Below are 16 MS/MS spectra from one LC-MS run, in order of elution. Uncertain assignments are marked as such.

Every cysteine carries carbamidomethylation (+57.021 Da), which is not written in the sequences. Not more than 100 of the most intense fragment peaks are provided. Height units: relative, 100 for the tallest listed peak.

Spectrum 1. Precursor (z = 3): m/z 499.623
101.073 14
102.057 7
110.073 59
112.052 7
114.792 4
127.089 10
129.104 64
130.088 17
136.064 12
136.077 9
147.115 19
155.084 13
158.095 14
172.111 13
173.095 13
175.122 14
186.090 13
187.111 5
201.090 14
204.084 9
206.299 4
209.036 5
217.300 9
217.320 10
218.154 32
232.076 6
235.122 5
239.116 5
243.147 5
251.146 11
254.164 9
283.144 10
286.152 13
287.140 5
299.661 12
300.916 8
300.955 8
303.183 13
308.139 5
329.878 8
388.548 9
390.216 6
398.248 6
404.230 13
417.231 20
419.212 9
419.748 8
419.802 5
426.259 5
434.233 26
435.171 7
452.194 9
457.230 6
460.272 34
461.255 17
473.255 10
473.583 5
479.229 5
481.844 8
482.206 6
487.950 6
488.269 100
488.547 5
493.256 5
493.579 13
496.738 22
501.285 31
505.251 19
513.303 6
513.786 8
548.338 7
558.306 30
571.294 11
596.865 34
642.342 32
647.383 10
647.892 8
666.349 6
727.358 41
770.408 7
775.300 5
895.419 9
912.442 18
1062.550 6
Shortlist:
1. VHKYNQLLPTQR 80%
Fragment ions: immonium H = 110.073 | b5 = 642.342 | y4 = 501.285 | y9-NH3++ = 558.306 | immonium Q = 101.073 | y1-NH3 = 158.095 | y1 = 175.122 | y2-NH3 = 286.152 | y3 = 404.230 | y2 = 303.183 | y4++ = 251.146 | immonium Y = 136.077 | y7-NH3++ = 419.748 | b6 = 770.408

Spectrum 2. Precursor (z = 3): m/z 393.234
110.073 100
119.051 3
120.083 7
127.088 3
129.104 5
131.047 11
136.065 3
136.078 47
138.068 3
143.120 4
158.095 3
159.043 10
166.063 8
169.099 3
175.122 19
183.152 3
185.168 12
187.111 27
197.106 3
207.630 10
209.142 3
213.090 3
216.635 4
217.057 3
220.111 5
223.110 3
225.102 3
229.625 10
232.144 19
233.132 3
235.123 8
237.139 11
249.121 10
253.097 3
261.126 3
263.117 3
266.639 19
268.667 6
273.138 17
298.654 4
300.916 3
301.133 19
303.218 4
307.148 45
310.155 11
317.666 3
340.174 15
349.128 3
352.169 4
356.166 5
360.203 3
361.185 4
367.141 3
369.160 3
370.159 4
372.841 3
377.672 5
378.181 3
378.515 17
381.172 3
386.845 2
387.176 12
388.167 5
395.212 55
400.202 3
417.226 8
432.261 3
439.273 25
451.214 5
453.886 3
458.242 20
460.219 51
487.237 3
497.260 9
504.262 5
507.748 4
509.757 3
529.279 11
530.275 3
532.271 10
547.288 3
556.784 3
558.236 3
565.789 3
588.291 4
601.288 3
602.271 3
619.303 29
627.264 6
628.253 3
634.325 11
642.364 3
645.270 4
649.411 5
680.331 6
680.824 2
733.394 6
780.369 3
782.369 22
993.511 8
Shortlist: no peptide assigned

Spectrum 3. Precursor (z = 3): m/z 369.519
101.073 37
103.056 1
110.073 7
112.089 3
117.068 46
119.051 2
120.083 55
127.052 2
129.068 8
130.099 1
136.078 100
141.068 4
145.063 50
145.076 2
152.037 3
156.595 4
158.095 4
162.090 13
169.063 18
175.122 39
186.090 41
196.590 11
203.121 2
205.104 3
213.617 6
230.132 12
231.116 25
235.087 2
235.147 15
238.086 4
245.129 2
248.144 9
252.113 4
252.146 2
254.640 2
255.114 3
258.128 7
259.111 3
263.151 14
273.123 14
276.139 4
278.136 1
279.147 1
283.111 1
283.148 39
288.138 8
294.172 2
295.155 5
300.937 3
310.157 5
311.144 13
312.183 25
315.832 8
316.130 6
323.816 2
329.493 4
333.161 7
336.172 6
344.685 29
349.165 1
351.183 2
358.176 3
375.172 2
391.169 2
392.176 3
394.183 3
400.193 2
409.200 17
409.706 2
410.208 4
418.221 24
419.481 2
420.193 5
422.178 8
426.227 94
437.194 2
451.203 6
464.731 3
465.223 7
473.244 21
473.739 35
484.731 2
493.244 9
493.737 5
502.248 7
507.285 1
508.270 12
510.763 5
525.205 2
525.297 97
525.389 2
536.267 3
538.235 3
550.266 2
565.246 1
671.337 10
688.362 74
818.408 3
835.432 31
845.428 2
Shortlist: not identified

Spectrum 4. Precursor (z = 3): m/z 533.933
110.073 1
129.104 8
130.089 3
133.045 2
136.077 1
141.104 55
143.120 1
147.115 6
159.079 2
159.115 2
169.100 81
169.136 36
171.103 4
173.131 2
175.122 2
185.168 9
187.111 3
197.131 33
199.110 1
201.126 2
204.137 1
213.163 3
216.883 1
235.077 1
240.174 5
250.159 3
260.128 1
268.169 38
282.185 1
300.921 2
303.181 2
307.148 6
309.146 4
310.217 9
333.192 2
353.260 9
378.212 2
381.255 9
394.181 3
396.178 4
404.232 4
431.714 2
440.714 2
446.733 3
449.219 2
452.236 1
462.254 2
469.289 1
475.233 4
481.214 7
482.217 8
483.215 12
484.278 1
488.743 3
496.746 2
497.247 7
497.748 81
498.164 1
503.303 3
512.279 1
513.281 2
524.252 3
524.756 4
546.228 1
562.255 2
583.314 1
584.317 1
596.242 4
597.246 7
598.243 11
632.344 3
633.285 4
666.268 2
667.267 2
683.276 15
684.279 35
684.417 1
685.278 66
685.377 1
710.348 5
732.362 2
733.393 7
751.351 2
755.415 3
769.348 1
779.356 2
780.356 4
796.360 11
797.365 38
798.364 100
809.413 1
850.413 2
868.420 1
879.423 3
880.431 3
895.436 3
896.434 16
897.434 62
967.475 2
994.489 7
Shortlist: unknown

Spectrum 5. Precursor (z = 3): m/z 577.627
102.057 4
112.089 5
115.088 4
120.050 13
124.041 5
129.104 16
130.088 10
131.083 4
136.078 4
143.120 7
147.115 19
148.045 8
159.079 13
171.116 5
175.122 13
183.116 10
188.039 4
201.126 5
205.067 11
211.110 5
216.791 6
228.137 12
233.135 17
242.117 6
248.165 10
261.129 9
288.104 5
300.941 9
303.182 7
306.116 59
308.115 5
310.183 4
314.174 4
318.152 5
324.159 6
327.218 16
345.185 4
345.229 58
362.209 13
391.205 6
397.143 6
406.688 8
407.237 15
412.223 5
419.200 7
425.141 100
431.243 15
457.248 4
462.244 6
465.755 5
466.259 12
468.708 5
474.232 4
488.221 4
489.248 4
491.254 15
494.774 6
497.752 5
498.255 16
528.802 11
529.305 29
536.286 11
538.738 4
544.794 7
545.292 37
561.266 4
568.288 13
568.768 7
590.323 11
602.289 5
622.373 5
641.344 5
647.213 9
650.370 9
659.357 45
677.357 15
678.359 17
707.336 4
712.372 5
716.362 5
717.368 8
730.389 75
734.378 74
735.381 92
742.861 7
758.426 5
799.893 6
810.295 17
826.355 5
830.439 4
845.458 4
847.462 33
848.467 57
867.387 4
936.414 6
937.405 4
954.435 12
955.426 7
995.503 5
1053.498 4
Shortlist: none found

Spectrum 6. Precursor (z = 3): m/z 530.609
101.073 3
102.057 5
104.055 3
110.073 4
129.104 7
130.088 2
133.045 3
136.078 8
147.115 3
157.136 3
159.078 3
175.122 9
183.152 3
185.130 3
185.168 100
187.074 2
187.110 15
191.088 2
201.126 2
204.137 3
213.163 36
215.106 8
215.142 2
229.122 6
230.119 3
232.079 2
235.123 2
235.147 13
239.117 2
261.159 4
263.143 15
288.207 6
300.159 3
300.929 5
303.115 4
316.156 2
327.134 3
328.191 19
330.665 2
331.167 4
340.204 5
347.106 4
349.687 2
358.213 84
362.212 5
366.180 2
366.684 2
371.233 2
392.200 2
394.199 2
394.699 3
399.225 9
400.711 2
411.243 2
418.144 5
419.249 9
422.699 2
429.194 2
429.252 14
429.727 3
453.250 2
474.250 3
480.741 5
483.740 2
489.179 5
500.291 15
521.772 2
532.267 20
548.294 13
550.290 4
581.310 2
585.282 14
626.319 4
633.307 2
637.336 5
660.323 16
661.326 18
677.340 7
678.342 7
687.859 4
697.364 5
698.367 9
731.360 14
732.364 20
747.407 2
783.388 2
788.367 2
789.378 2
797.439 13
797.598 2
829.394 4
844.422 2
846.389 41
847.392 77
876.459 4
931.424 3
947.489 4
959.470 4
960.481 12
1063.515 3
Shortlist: no confident match

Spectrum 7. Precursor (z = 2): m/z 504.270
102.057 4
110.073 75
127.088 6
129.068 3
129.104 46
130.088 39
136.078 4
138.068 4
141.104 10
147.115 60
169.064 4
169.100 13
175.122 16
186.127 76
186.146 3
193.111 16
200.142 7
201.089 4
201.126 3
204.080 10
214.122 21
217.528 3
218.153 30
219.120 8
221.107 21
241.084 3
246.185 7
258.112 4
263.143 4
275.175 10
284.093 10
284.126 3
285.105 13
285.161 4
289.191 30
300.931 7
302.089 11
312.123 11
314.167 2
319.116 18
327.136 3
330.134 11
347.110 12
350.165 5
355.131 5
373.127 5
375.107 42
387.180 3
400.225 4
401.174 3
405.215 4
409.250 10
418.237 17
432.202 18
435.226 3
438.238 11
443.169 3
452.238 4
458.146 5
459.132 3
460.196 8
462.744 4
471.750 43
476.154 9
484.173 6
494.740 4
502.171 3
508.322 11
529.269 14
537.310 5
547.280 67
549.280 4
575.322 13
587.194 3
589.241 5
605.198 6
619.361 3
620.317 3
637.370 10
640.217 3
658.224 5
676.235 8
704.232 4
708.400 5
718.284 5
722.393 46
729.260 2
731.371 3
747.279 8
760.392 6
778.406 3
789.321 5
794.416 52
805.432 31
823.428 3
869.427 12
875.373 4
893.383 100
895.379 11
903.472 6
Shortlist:
1. NVAGEVYGAK 95%
Formula: C44H70N12O15; Monoisotopic mass: 1006.5084 Da; Share of listed intensity explained: 28%; Cleavages seen: 7 of 9
Fragment ions: a2 = 186.127 | y1 = 147.115 | y8 = 794.416 | y1-H2O = 129.104 | y1-NH3 = 130.088 | y2 = 218.153 | b2 = 214.122 | y4 = 438.238 | y3 = 275.175 | y2-H2O = 200.142 | y5 = 537.310 | immonium E = 102.057 | immonium Y = 136.078 | b3 = 285.161 | int. AGE = 258.112 | y2-NH3 = 201.126
Probable second peptide in the scan: HM[+15.9949]FGITER/2 at m/z 503.75, with y1 = 175.122 | b2 = 285.105 | y3 = 405.215 | y5 = 575.322 | y6 = 722.393 | y7 = 869.427

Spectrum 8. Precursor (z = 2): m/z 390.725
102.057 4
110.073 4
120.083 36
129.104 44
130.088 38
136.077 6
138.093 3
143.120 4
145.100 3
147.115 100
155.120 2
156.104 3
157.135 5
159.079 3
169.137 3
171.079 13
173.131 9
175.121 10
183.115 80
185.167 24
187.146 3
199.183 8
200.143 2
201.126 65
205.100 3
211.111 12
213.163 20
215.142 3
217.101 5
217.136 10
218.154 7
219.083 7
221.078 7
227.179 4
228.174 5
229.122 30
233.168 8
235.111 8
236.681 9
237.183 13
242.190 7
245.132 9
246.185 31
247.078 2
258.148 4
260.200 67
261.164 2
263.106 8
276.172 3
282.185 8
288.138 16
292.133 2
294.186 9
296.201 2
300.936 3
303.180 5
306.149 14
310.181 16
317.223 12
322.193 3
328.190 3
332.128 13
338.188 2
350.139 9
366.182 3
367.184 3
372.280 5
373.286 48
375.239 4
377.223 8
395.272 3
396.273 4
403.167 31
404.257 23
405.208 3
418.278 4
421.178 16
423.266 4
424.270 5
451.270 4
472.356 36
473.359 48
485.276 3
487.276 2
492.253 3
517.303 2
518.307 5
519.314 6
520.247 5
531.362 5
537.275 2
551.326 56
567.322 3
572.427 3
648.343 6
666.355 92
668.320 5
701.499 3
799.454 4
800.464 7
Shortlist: unknown

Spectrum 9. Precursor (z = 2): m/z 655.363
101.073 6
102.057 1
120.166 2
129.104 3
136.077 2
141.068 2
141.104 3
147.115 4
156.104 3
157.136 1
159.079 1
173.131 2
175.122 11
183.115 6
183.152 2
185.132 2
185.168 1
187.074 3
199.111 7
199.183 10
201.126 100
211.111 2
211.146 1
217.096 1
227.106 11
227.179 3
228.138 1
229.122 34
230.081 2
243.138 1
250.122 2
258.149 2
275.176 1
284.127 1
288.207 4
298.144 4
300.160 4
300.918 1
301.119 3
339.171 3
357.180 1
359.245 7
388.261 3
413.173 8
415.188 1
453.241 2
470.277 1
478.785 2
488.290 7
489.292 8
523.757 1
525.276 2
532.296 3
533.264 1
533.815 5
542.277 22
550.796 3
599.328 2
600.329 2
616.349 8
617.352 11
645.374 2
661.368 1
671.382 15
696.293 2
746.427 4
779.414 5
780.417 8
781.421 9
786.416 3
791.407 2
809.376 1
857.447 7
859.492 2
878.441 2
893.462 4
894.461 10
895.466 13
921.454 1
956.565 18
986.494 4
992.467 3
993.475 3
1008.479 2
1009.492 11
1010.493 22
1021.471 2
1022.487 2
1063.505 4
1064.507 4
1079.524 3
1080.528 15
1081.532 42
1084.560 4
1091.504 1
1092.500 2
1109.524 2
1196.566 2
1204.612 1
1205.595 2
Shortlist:
1. LLPEADPADLQK 90%
Formula: C58H96N14O20; Monoisotopic mass: 1308.6925 Da; Share of listed intensity explained: 14%; Cleavages seen: 8 of 11; Taxon: Brochothrix thermosphacta
Fragment ions: y10++ = 542.277 | y6 = 671.382 | a2 = 199.183 | y8 = 857.447 | immonium Q = 101.073 | y9 = 986.494 | y1 = 147.115 | y1-H2O = 129.104 | y3 = 388.261 | b2 = 227.179 | y7 = 786.416 | y2-NH3 = 258.149 | immonium E = 102.057 | y2 = 275.176
Probable second peptide in the scan: DIADNYQEALR/2 at m/z 654.33, with y1 = 175.122 | b2 = 229.122 | y2 = 288.207 | b3 = 300.160 | y3 = 359.245 | b4 = 415.188 | y4 = 488.290 | y5 = 616.349 | y6 = 779.414 | y7 = 893.462 | y9 = 1079.524

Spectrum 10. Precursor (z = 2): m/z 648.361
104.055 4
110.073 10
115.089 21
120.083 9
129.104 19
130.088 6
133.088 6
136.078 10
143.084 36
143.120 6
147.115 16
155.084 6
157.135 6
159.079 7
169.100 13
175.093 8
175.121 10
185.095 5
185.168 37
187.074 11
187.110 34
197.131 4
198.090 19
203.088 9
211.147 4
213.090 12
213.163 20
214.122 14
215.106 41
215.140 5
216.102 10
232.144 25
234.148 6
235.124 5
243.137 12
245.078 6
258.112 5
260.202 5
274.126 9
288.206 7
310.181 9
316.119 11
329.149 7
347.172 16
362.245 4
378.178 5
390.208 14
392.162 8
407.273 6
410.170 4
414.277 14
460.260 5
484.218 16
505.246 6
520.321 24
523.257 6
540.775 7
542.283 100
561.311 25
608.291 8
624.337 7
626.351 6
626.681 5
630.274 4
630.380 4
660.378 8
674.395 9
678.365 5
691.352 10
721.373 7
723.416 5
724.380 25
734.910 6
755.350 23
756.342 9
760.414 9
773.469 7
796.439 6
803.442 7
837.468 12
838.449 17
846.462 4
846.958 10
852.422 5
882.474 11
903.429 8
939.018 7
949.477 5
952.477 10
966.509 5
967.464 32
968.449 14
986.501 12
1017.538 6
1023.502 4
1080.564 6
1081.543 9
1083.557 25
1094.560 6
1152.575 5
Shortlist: unidentified

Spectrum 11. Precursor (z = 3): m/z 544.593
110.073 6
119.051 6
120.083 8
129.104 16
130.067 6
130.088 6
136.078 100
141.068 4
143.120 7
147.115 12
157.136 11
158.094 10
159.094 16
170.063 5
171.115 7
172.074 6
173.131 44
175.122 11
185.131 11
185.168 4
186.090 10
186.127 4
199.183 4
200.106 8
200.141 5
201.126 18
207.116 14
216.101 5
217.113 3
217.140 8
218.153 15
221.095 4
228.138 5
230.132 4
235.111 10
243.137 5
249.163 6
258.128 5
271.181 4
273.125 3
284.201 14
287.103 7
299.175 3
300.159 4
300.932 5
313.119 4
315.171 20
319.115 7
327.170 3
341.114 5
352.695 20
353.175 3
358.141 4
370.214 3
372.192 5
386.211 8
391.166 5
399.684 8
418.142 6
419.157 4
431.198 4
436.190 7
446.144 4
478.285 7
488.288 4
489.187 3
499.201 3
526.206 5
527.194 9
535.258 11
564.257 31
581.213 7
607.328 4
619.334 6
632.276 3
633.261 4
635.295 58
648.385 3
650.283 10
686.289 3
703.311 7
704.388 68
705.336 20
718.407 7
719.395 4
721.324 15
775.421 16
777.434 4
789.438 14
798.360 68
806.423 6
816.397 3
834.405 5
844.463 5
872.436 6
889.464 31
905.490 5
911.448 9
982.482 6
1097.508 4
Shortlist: unknown

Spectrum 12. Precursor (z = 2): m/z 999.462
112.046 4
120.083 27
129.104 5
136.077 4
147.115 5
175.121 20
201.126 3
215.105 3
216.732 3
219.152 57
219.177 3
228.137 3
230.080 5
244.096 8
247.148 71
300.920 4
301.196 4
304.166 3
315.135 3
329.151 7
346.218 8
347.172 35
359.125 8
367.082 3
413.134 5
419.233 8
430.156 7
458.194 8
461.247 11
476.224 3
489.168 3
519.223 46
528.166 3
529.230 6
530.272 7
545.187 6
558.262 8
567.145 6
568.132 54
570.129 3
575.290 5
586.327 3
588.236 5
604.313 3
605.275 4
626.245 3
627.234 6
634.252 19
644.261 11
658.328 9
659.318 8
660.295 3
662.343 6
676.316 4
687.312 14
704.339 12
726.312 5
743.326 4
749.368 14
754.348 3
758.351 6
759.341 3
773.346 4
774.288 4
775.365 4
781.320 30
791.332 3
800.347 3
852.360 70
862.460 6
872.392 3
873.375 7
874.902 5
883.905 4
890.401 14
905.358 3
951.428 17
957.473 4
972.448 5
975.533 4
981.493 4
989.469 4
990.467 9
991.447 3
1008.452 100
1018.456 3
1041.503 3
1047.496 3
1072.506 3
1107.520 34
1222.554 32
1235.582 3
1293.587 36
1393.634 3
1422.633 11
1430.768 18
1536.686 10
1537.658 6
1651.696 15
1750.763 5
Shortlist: unknown

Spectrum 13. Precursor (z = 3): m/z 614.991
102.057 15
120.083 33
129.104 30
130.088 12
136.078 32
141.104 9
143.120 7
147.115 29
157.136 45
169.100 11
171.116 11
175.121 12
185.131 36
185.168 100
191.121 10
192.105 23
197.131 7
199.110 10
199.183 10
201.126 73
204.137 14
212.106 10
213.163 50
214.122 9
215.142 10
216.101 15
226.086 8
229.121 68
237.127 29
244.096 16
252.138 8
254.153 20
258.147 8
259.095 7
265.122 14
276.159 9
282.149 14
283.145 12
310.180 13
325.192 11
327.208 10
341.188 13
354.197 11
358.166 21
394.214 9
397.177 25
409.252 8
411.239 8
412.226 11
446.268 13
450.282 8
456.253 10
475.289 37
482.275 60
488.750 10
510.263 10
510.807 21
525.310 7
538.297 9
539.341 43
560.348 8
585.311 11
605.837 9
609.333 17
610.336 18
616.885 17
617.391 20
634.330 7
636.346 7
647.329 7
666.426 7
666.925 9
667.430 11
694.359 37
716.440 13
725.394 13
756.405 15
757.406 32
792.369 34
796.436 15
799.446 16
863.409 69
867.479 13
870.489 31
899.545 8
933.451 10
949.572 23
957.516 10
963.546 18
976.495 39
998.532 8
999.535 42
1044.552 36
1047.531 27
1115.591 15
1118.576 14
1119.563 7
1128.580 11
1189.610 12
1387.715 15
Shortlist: not identified

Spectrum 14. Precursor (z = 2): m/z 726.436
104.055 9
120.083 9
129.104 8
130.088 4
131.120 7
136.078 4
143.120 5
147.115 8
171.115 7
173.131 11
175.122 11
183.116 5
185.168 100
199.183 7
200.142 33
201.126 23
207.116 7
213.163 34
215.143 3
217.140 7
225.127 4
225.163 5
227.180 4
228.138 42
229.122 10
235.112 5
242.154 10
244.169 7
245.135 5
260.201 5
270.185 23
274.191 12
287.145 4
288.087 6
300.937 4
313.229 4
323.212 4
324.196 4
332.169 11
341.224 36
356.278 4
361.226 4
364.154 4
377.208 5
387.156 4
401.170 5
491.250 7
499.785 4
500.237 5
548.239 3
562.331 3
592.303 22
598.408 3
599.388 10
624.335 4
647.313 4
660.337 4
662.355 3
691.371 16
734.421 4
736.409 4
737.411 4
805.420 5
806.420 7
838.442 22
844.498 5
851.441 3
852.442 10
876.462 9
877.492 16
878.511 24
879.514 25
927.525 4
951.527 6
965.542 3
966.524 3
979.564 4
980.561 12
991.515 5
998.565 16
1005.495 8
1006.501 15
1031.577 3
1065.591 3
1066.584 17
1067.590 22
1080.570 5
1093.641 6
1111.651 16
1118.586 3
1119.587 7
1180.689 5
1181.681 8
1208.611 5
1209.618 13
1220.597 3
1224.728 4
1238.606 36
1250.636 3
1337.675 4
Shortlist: none found

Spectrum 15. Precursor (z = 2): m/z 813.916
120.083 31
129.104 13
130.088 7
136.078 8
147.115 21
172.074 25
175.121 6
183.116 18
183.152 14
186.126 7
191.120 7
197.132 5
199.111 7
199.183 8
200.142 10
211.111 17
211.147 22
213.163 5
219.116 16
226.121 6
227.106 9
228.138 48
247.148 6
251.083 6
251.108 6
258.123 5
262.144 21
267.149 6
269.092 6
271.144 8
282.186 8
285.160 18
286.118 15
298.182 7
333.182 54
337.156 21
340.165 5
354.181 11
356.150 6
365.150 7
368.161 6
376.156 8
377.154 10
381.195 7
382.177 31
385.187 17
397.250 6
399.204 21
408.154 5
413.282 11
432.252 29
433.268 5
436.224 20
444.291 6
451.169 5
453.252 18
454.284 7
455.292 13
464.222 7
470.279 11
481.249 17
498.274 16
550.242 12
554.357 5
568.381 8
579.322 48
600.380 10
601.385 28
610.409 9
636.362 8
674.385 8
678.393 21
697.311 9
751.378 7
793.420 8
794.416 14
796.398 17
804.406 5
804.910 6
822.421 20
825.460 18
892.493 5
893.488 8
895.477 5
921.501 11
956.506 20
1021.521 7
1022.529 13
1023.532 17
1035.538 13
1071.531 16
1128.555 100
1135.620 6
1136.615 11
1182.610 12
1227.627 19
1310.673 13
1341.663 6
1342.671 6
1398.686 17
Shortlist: none found

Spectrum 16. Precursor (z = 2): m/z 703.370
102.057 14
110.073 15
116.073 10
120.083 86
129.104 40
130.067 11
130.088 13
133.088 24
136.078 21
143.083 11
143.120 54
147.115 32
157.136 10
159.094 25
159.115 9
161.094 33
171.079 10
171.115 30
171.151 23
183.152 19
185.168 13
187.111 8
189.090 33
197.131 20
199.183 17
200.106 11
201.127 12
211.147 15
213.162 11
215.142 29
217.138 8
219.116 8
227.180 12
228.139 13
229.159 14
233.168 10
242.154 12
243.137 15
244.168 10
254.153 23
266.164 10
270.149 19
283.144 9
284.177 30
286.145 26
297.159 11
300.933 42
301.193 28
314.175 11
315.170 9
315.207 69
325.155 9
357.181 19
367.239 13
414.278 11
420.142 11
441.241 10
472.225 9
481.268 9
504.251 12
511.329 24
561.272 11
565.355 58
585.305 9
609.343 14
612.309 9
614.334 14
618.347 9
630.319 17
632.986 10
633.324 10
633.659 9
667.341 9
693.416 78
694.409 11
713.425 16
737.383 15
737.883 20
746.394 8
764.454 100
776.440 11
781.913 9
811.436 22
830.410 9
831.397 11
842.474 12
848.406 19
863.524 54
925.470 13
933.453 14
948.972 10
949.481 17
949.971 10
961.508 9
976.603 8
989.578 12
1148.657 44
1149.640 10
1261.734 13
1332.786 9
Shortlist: unidentified

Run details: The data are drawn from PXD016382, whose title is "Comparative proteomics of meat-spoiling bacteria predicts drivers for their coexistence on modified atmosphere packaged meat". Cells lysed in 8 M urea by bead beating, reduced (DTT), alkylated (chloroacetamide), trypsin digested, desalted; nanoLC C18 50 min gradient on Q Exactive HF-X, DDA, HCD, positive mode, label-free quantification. Sample conditions: material: bacterial cells; medium: meat simulation medium; time: exponential growth phase. The proteins were cleaved with trypsin. Instrument: Q Exactive HF-X, HCD.